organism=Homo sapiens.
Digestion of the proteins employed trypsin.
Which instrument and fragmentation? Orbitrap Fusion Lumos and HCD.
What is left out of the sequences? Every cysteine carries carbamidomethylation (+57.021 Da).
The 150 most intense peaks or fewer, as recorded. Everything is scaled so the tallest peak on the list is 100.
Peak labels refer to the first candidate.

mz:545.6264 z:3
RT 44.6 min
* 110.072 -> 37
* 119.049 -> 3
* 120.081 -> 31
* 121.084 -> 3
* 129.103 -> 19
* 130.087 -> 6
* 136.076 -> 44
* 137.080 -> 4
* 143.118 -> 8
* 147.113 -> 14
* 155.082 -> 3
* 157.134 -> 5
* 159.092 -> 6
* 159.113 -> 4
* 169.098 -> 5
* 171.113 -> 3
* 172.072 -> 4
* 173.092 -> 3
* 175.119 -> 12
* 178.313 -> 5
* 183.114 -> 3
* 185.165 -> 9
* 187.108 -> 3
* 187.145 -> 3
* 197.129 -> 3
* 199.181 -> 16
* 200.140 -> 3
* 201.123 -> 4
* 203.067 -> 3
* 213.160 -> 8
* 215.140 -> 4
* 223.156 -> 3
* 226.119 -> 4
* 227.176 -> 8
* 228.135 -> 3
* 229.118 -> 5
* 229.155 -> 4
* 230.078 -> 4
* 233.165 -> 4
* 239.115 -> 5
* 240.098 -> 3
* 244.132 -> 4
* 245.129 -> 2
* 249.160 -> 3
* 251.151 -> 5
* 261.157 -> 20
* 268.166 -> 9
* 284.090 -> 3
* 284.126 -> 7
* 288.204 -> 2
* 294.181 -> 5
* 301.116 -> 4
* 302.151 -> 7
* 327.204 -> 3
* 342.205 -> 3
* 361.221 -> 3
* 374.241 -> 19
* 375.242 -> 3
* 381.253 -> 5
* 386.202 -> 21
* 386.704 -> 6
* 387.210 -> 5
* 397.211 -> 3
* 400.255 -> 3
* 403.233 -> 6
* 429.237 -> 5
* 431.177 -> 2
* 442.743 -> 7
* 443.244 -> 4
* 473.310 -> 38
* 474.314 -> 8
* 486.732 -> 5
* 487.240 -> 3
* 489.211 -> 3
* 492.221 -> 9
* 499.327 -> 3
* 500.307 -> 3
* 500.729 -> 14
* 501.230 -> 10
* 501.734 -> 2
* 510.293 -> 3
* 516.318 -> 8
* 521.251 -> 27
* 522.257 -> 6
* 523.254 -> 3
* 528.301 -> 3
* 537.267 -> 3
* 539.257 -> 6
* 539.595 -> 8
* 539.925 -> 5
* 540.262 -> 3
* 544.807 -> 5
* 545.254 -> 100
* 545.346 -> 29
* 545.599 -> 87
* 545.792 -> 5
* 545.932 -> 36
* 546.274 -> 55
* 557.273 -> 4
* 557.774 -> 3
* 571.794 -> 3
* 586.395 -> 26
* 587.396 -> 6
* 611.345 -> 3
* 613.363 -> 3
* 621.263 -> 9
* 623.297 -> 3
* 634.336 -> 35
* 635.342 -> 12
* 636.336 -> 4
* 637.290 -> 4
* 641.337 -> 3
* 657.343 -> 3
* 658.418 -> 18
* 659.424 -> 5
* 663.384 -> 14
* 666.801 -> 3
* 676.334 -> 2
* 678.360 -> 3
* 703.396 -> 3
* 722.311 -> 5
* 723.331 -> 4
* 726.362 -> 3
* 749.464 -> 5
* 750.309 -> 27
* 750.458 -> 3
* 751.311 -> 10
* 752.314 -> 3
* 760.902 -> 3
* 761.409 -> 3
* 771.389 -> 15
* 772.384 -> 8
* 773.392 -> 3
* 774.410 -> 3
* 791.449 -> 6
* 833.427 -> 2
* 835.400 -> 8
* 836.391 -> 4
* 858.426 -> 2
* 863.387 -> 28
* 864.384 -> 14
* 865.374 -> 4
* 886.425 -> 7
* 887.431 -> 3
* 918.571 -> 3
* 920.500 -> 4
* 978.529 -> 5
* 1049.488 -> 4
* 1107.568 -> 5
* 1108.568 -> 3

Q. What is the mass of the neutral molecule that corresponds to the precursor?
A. (m/z − 1.00728) × 3 = 1633.857 Da.

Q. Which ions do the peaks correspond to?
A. 129.10 y1-H2O, 130.09 y1-NH3, 136.08 immonium Y, 137.08 immonium Y isotope, 147.11 y1, 199.18 a2, 227.18 b2, 244.13 y2-NH3, 261.16 y2, 327.20 int VLN, 342.21 b3, 374.24 y3, 375.24 y3 isotope, 429.24 b4, 431.18 int DSVE, 473.31 y4, 474.31 y4 isotope, 500.31 a5, 510.29 b5-H2O, 528.30 b5, 586.40 y5, 587.40 y5 isotope, 657.34 b6, 749.46 y6, 858.43 a8, 886.43 b8, 887.43 b8 isotope, 978.53 y8, 1049.49 b9, 1107.57 y9, 1108.57 y9 isotope

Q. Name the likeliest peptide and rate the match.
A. ILDSVEDNYIVLNK [0.99]
Probable co-eluting peptide: RYGDEELHLCVSR, charge 3, m/z 545.27; its peaks: 175.12 y1, 361.22 y3, 492.22 b4, 521.25 y4, 621.26 b5, 634.34 y5, 750.31 b6, 863.39 b7